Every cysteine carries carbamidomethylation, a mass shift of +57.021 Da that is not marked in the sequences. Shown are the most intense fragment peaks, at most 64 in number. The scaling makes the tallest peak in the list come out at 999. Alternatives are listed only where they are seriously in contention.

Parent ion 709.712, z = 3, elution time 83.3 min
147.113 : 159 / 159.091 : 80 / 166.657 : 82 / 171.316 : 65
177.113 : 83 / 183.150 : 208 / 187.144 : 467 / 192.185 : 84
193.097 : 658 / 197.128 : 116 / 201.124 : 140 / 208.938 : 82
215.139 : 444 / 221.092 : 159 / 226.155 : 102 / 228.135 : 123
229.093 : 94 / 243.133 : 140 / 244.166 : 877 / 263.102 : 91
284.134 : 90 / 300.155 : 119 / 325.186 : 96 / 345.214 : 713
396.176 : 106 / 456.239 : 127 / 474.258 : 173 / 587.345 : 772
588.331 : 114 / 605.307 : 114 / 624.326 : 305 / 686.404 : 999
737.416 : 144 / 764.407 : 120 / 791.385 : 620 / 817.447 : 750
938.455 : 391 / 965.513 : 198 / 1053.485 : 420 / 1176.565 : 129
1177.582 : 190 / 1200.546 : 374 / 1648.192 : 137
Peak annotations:
y1 +K 147.113
y2 +P 244.166
y3 +T 345.214
y4 +E 474.258
y5 +I 587.345
y6 +V 686.404
y7 +M 817.447
y11 1176.565
b2 +IT 215.139
y2-H2O 226.155
y4-H2O 456.239
b2-H2O 197.128
a2 187.144
internal-LGG 228.135
internal-GGN 229.093
internal-EI 243.133
internal-LGE 300.155
internal-PLGG 325.186
Suggested sequence: ITPLGGLGEIGGNMMVIETPK, tentative / LTPLGGLGEIGGNMMVIETPK, tentative
Neutral mass: 2126.114 Da

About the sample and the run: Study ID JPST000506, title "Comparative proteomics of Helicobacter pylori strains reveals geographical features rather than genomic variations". Cleaved with trypsin.